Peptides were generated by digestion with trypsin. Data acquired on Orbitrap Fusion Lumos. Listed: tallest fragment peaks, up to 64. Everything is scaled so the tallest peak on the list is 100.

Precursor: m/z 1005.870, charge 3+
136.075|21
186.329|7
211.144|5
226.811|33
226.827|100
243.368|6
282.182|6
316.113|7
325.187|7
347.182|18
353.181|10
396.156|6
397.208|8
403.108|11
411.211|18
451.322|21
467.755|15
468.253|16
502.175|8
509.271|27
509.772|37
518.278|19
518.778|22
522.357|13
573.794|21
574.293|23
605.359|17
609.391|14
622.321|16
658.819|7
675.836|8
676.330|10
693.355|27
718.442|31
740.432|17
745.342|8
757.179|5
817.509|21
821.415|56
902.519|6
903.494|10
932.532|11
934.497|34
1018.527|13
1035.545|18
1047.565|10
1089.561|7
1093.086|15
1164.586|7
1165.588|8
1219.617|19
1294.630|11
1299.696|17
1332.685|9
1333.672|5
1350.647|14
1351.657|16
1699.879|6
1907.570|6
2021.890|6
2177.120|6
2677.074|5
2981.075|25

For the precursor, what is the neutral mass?
From (m/z − 1.00728) × 3 we get 3014.588 Da.

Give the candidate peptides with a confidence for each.
[+304.2071]-NSVLVDNGDLIQGSPLADYMSAK[+304.2071]
Estimated probability: 0.99

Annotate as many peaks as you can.
mz,ion
451.322,y1+
522.357,y2+
609.391,y3+
740.432,y4+
903.494,y5+
1018.527,y6+
1089.561,y7+
1299.696,y9+
605.359,b3+
718.442,b4+
817.509,b5+
932.532,b6+
1699.879,b14-NH3+
282.182,int. PLA
397.208,int. PLAD
136.075,imm Y

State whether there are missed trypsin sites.
No.

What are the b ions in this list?
b3, b4, b5 and b6.

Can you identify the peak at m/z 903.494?
For m/z 903.494, the assignment is y5+: the last 5 residues (YMSAK), charge 1+.

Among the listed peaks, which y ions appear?
y1, y2, y3, y4, y5, y6, y7 and y9.